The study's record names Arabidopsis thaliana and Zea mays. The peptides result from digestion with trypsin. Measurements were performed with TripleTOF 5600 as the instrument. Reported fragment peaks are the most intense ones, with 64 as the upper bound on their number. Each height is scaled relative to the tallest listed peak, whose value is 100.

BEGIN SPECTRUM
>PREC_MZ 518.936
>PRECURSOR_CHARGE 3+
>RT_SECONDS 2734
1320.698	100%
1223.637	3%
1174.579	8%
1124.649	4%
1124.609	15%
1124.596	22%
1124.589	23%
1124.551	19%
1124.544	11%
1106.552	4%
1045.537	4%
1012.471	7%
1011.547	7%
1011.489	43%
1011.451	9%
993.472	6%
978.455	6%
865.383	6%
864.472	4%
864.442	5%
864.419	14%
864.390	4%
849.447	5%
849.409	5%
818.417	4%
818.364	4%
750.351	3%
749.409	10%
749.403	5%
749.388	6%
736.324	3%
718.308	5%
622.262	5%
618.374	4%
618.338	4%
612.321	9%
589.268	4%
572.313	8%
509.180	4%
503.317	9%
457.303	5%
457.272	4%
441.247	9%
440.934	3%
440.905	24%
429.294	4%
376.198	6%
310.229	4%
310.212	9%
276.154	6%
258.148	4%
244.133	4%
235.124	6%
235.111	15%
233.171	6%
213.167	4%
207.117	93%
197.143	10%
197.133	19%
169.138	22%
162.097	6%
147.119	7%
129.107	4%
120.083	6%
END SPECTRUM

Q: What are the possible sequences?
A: SFPVLFDMDKVEK (confidence 99%)

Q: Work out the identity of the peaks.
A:
y11: 1320.698
a2: 207.117
y8: 1011.489
y11^3: 440.905
int(PV-CO): 169.138
int(PV): 197.133
y9: 1124.551
b2: 235.111
y7: 864.419
y4: 503.317
y10^2: 612.321
int(PVL): 310.212
int(PVLFD): 572.313
y8-H2O: 993.472
imm(F): 120.083
y6: 749.388
y2: 276.154
y5: 618.338
int(DK): 244.133
y2-H2O: 258.148
y9-H2O: 1106.552
y10: 1223.637